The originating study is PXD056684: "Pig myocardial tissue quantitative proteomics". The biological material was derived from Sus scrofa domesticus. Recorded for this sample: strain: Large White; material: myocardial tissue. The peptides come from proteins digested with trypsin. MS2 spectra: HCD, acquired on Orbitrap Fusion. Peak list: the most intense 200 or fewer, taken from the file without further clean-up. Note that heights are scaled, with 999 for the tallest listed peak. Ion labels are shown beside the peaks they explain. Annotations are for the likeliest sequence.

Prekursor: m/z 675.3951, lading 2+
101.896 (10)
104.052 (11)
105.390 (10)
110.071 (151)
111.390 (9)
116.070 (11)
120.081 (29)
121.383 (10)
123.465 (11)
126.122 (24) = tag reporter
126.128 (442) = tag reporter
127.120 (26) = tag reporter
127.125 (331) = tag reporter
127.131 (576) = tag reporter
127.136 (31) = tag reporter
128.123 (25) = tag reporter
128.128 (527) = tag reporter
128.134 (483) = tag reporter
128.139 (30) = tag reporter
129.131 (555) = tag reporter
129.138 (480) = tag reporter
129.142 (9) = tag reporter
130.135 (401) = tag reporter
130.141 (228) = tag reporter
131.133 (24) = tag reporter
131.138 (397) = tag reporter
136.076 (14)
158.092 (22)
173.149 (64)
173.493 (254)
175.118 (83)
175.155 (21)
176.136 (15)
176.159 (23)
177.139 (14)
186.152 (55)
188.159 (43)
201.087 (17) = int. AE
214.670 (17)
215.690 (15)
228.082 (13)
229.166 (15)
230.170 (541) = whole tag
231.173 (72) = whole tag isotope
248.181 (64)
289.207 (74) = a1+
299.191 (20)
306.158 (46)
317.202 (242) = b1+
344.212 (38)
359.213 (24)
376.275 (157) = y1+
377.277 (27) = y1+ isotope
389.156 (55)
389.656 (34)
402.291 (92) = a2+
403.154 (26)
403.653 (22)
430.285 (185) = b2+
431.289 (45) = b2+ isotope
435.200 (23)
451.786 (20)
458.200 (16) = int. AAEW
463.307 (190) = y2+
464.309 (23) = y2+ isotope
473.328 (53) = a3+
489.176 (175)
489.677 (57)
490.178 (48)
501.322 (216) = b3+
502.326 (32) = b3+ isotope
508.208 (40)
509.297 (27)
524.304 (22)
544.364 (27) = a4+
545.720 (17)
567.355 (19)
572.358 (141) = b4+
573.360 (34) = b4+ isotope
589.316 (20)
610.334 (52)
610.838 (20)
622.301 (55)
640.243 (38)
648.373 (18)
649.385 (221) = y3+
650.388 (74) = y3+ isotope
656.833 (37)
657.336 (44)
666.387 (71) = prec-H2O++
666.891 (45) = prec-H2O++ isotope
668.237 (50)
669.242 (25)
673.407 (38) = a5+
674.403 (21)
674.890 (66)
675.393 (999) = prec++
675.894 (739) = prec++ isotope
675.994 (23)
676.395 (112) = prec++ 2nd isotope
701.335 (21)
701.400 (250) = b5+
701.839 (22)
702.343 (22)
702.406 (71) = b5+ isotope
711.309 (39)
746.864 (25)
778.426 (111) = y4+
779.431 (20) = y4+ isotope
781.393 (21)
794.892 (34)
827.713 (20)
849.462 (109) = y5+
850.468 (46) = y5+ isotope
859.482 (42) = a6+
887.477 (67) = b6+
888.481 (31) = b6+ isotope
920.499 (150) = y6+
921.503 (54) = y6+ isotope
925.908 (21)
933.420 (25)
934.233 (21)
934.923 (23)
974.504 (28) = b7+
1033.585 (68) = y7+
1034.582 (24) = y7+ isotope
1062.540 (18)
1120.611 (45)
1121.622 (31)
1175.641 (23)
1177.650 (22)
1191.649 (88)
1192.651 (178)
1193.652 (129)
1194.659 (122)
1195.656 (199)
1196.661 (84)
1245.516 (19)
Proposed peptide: [TMT6plex]-SLAAEWSK[TMT6plex], 0.99
Modified residues: a TMT 6/10/11-plex tag on the N-terminus and a TMT 6/10/11-plex tag on K8
Theoretical neutral mass: 1348.7756 Da
Precursor error: +0.0 ppm
Explained intensity: 75%
Bond coverage: 7 of 7
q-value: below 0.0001
Precursor neutral mass: 1348.776 Da
Stretches of unproven order: none